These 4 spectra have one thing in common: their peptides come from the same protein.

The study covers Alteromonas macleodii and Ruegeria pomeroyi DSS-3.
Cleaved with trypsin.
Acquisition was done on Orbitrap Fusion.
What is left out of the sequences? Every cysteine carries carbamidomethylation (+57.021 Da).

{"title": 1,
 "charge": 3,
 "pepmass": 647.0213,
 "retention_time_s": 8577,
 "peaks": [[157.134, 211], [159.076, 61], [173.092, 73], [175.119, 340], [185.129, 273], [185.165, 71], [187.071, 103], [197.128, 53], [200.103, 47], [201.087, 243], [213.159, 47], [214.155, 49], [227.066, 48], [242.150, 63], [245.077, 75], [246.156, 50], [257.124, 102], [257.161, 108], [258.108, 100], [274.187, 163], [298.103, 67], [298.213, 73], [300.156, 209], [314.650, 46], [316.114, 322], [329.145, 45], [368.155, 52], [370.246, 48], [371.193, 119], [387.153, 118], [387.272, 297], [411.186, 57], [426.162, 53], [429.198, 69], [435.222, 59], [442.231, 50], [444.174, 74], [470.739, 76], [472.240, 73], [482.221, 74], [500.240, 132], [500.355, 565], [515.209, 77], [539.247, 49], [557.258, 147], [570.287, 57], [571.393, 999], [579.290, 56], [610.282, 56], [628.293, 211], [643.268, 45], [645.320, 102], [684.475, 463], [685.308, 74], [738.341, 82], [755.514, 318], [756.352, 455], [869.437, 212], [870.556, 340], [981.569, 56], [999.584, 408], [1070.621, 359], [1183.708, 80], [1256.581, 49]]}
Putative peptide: IADAEGAQIAEDALALIVR
Chance of being right: 99%
Annotated peaks:
a2: 157.134
internal AD-CO: 159.076
internal AE-CO: 173.092
y1: 175.119
b2: 185.129
internal IV-CO: 185.165
internal AD: 187.071
internal AQ: 200.103
internal AE: 201.087
internal IV: 213.159
internal QI-CO: 214.155
internal ED-H2O: 227.066
internal QI: 242.150
internal ED: 245.077
internal GAQ: 257.124
y2-NH3: 257.161
internal ADA: 258.108
y2: 274.187
internal DAE-H2O: 298.103
internal LAL: 298.213
b3: 300.156
internal DAE: 316.114
internal AEGA: 329.145
y3-NH3: 370.246
b4: 371.193
internal ADAE: 387.153
y3: 387.272
internal IAED: 429.198
internal QIAE: 442.231
a5: 472.240
b5-H2O: 482.221
b5: 500.240
y4: 500.355
b6-H2O: 539.247
b6: 557.258
y5: 571.393
b7-H2O: 610.282
b7: 628.293
y6: 684.475
b8-H2O: 738.341
y7: 755.514
b8: 756.352
b9: 869.437
y9-H2O: 981.569
y9: 999.584
y10: 1070.621
y11: 1183.708

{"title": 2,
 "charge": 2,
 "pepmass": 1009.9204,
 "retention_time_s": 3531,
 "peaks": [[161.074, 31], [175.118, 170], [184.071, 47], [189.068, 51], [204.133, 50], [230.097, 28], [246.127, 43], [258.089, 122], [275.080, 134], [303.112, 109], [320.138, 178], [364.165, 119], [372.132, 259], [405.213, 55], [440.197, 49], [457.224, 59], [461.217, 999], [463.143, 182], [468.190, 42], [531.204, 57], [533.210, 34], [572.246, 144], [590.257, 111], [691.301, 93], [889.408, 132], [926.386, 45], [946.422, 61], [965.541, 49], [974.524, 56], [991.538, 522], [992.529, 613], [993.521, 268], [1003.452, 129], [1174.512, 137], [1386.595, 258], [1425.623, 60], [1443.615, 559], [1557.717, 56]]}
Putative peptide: GMNCIGPDGNGGPTTEPCGK
Chance of being right: 99%
Annotated peaks:
a2: 161.074
b2: 189.068
y2: 204.133
internal PC-CO: 230.097
internal PC: 258.089
internal NC: 275.080
b3: 303.112
y3: 364.165
y4: 461.217
b4: 463.143
y5-H2O: 572.246
y5: 590.257
y6: 691.301
y8: 889.408
y9: 946.422
y10: 1003.452
y12: 1174.512
y14: 1386.595
y15: 1443.615

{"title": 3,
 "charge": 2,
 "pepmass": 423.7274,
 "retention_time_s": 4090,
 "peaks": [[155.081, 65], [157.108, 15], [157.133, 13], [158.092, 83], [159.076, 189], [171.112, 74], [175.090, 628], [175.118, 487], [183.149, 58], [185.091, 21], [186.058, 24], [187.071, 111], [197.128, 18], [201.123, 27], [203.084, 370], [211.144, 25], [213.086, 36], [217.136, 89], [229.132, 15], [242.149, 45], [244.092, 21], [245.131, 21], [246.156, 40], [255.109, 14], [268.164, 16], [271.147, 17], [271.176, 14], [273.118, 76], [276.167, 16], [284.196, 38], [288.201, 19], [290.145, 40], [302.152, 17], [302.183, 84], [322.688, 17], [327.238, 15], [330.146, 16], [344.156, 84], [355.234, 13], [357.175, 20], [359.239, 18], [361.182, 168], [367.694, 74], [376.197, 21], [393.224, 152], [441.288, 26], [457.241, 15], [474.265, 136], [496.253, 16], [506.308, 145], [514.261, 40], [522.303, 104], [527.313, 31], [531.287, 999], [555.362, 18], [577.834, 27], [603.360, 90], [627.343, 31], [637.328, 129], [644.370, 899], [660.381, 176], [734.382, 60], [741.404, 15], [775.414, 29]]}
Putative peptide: AMLGLADR
Chance of being right: 99%
Annotated peaks:
y1-H2O: 157.108
y1-NH3: 158.092
internal AD-CO: 159.076
internal LG: 171.112
a2: 175.090
y1: 175.118
internal AD: 187.071
b2: 203.084
internal ML-CO: 217.136
internal GLA: 242.149
internal ML: 245.131
y2-NH3: 273.118
internal LGL: 284.196
y2: 290.145
internal MLG: 302.152
y6++: 322.688
y3-NH3: 344.156
internal LGLA: 355.234
internal GLAD: 357.175
y3: 361.182
y4-NH3: 457.241
y4: 474.265
y5-NH3: 514.261
y5: 531.287
y6-NH3: 627.343
y6: 644.370
y7: 775.414
Likely co-fragmented peptide: LPDYALR (2+), giving b2 211.144, y2 288.201, y3 359.239, y4 522.303, y5 637.328, y6 734.382

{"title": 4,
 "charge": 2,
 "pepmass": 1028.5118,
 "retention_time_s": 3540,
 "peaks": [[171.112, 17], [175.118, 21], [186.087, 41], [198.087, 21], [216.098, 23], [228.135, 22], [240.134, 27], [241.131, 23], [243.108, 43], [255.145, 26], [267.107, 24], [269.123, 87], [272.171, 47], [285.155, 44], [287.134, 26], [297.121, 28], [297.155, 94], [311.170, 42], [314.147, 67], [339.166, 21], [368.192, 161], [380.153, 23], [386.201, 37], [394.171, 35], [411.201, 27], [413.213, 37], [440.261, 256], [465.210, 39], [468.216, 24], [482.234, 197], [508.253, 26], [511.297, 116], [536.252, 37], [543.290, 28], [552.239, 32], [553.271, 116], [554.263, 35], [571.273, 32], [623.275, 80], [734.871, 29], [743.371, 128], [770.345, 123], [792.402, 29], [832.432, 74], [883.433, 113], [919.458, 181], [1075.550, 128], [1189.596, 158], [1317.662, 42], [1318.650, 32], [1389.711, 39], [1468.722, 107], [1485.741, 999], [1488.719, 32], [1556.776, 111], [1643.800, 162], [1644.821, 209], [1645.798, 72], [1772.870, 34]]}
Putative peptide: VGQGASAPAQNGVSASYAPAPR
Chance of being right: 99%
Annotated peaks:
y1: 175.118
internal GQ: 186.087
internal GAS-H2O: 198.087
internal GAS: 216.098
internal APA: 240.134
internal QN: 243.108
y2-NH3: 255.145
y2: 272.171
b3: 285.155
internal GASA: 287.134
internal PAQ: 297.155
internal AQN: 314.147
internal APAQ: 368.192
internal PAQN: 411.201
b5: 413.213
y4: 440.261
internal PAQNG: 468.216
b6-H2O: 482.234
y5: 511.297
b7-H2O: 553.271
y15++: 743.371
y8: 832.432
y9: 919.458
y11: 1075.550
y12: 1189.596
y13: 1317.662
y15-NH3: 1468.722
y15: 1485.741
y16: 1556.776
y17: 1643.800

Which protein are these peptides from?
DNA polymerase III subunit gamma/tau (dnaX, Q5LML3, Ruegeria pomeroyi).

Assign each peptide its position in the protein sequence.
GMNCIGPDGNGGPTTEPCGK (67-86), IADAEGAQIAEDALALIVR (201-219), AMLGLADR (250-257), VGQGASAPAQNGVSASYAPAPR (400-421).

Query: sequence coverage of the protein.
Residue count: 69 covered of 583 total (12%).